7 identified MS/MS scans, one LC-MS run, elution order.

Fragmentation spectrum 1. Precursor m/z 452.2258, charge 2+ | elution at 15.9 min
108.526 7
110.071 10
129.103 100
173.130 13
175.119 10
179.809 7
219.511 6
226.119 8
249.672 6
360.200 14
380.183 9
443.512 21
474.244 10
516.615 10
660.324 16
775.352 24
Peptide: KDWNGAGR - 99%
Theoretical neutral mass: 902.4359 Da | Matched intensity: 30% | Backbone bonds with an ion: 5 of 7 | Residues the ladder does not order: G5-G7
Fragment annotation: y(7) (775.352), y(6) (660.324), y(4) (360.200), y(5) (474.244), y(1) (175.119), b(2)-H2O (226.119)

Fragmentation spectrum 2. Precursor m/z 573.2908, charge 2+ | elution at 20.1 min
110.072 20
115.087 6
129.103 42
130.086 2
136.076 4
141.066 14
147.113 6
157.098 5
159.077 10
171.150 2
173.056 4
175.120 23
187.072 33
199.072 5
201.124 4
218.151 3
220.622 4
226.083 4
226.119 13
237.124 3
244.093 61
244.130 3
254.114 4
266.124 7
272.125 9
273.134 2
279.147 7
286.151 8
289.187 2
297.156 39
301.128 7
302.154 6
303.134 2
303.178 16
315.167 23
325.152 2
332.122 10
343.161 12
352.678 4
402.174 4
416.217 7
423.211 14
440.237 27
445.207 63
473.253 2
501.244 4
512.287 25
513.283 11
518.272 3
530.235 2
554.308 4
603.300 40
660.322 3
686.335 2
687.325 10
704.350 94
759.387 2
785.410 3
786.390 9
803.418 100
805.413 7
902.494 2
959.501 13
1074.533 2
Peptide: ADGVVTYHQR - 99%
Theoretical neutral mass: 1144.5625 Da | Matched intensity: 70% | Backbone bonds with an ion: 9 of 9 | Residues the ladder does not order: none
Fragment annotation: y(6) (803.418), y(5) (704.350), b(3) (244.093), int(GV-CO) (129.103), y(4) (603.300), b(2) (187.072), y(3) (440.237), y(1) (175.120), a(4) (315.167), H immonium (110.072), y(2) (303.178), y(3)-NH3 (423.211), y(8) (959.501), b(4) (343.161), a(2) (159.077), y(5)-NH3 (687.325), y(6)-NH3 (786.390), int(DGV) (272.125), y(2)-NH3 (286.151), int(YH) (301.128), int(HQ) (266.124), int(GV) (157.098), y(5)++ (352.678), Y immonium (136.076), int(VT) (201.124), int(DG) (173.056), b(3)-H2O (226.083), int(VTYH) (501.244), y(6)-H2O (785.410), int(YH-CO) (273.134), y(7) (902.494), b(4)-H2O (325.152), y(9) (1074.533), y(5)-H2O (686.335), int(TYHQ) (530.235)

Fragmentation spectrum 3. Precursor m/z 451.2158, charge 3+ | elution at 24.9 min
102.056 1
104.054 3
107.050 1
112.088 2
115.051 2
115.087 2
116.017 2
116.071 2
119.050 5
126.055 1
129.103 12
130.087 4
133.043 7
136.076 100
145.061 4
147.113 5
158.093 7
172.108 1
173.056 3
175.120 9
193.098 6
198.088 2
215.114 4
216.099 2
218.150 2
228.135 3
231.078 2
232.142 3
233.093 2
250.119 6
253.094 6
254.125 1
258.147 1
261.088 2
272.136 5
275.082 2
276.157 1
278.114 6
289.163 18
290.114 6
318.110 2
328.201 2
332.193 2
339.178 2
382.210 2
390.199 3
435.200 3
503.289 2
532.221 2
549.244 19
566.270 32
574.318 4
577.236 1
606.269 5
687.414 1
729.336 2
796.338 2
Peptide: MKLNVC[+57.0215]GGC[+57.0215]NAK - 90%
Theoretical neutral mass: 1350.6206 Da | Matched intensity: 18% | Backbone bonds with an ion: 5 of 11 | Residues the ladder does not order: M1-C6, G8-C9
Fragment annotation: y(5) (549.244), y(1)-H2O (129.103), C(cam) immonium (133.043), y(1) (147.113), y(6) (606.269), y(1)-NH3 (130.087), M immonium (104.054), y(2) (218.150), y(5)-NH3 (532.221), y(3) (332.193)

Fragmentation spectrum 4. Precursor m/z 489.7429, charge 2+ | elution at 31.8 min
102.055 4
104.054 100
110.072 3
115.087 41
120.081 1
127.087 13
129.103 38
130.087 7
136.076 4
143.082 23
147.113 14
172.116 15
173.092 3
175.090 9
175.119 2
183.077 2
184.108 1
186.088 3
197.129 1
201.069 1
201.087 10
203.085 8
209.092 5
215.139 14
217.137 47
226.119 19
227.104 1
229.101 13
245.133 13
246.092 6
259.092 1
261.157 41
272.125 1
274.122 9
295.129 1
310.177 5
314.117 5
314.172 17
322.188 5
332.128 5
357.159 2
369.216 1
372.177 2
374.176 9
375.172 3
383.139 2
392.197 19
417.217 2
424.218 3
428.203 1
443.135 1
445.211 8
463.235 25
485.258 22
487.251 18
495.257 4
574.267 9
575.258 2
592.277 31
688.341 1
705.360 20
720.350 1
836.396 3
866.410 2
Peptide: AAMIEAMNK - 99%
Theoretical neutral mass: 977.4674 Da | Matched intensity: 75% | Backbone bonds with an ion: 7 of 8 | Residues the ladder does not order: none
Fragment annotation: M immonium (104.054), int(MI-CO) (217.137), a(2) (115.087), y(2) (261.157), y(1)-H2O (129.103), y(5) (592.277), y(4) (463.235), b(2) (143.082), y(6) (705.360), y(3) (392.197), int(IEA) (314.172), y(1) (147.113), int(MI) (245.133), int(EA) (201.087), int(MIE) (374.176), b(3) (274.122), y(5)-H2O (574.267), int(AM-CO) (175.090), int(AM) (203.085), int(AMIE) (445.211), y(1)-NH3 (130.087), int(MN) (246.092), int(EAM-H2O) (314.117), int(EAM) (332.128), E immonium (102.055), int(EA-CO) (173.092), y(3)-NH3 (375.172), y(7) (836.396), int(EA-H2O) (183.077), y(6)-NH3 (688.341)
Probably mixed in: IEEIANYK, charge 2, m/z 490.26; its peaks: y(2) (310.177), b(3) (372.177), y(3) (424.218), b(4) (485.258), y(4) (495.257)

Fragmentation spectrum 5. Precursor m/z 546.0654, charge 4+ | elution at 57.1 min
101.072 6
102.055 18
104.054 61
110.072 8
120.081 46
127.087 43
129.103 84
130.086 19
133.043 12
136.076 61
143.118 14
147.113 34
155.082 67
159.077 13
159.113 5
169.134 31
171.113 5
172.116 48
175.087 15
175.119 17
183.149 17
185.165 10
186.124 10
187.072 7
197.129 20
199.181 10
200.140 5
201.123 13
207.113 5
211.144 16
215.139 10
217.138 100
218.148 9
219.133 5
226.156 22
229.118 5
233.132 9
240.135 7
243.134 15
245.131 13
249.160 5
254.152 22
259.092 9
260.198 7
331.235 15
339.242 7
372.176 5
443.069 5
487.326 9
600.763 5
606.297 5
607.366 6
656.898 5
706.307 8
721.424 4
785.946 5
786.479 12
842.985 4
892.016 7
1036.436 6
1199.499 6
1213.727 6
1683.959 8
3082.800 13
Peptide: MLGPVIEEVGKEIGNKGVIAK - 99%
Theoretical neutral mass: 2180.2239 Da | Matched intensity: 42% | Backbone bonds with an ion: 12 of 20 | Residues the ladder does not order: M1-L2, G3-P4, G10-I13, G14-K16, G17-V18
Fragment annotation: a(2) (217.138), y(1)-H2O (129.103), M immonium (104.054), y(1) (147.113), int(GPV) (254.152), y(1)-NH3 (130.086), E immonium (102.055), y(3) (331.235), b(2) (245.131), y(2)-NH3 (201.123), y(8) (786.479), y(2) (218.148), y(5) (487.326), y(16) (1683.959), y(17)++ (892.016), y(12)++ (607.366), y(12) (1213.727), int(IEE) (372.176), y(13)++ (656.898), y(15)++ (785.946), y(2)-H2O (200.140), y(14)++ (721.424)

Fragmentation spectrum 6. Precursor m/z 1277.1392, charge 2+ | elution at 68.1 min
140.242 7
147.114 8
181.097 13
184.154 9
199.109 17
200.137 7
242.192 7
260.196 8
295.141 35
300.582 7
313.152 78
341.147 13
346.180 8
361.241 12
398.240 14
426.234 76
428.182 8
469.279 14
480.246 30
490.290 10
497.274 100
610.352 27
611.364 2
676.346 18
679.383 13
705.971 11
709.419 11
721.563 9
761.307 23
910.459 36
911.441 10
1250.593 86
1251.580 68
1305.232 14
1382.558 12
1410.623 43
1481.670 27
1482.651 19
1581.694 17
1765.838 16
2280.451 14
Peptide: YSIPTNLAIVAC[+57.0215]PGGESFADETIK - 90%
Theoretical neutral mass: 2552.2469 Da | Matched intensity: 59% | Backbone bonds with an ion: 9 of 23 | Residues the ladder does not order: Y1-V10, P13-E16, S17-F18, A19-D20
Fragment annotation: int(PTNLA) (497.274), y(12) (1250.593), int(PTN) (313.152), int(IPTN) (426.234), y(13) (1410.623), y(8) (910.459), int(PTN-H2O) (295.141), y(14) (1481.670), y(6) (676.346), int(PGGE) (341.147), y(3) (361.241), y(4) (490.290), y(1) (147.114), int(PGGES) (428.182), y(2) (260.196), b(3)-H2O (346.180)

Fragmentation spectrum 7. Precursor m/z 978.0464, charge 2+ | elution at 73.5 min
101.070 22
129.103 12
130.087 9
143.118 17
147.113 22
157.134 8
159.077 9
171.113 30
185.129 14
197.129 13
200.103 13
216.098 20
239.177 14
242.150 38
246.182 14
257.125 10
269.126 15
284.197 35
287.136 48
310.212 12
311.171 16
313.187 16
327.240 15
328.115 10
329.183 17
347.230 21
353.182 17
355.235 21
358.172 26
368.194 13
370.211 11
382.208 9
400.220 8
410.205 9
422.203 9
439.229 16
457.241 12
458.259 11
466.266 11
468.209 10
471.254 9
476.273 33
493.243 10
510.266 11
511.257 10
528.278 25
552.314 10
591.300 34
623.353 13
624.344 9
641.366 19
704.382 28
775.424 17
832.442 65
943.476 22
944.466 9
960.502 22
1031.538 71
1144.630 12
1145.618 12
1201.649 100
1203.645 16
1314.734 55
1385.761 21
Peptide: IGIASQALGLAQGALDETVK - 99%
Theoretical neutral mass: 1954.0735 Da | Matched intensity: 79% | Backbone bonds with an ion: 17 of 19 | Residues the ladder does not order: I1-G2, S5-Q6
Fragment annotation: y(12) (1201.649), y(10) (1031.538), y(8) (832.442), y(13) (1314.734), int(ASQ) (287.136), int(GIA) (242.150), b(3) (284.197), y(5) (591.300), y(4) (476.273), b(2) (171.113), y(6) (704.382), int(ASQA) (358.172), y(9)-NH3 (943.476), y(9) (960.502), y(1) (147.113), Q immonium (101.070), y(3) (347.230), y(14) (1385.761), b(4) (355.235), int(SQ) (216.098), b(7) (641.366), int(GIAS) (329.183), a(2) (143.118), y(7) (775.424), int(QAL) (313.187), a(4) (327.240), int(ASQ-H2O) (269.126), y(2) (246.182), int(IA) (185.129), int(QA) (200.103), b(7)-H2O (623.353), y(1)-H2O (129.103), y(11) (1144.630), int(QALG) (370.211), y(4)-H2O (458.259), int(AQG) (257.125), b(6)-H2O (552.314), y(1)-NH3 (130.087), int(AS) (159.077), b(7)-NH3 (624.344), int(IA-CO) (157.134), int(IASQ) (400.220)

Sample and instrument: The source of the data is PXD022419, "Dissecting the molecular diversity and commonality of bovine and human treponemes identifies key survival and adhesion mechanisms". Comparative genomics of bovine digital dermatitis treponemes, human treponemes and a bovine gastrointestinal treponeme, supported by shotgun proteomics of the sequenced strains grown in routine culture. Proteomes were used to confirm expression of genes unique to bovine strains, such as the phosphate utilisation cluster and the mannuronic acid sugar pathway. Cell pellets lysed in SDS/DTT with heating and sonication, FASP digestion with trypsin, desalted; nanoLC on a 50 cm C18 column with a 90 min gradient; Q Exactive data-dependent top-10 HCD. The sample: material: cell pellet. The digestion used trypsin. Mass spectrometer used: Q Exactive.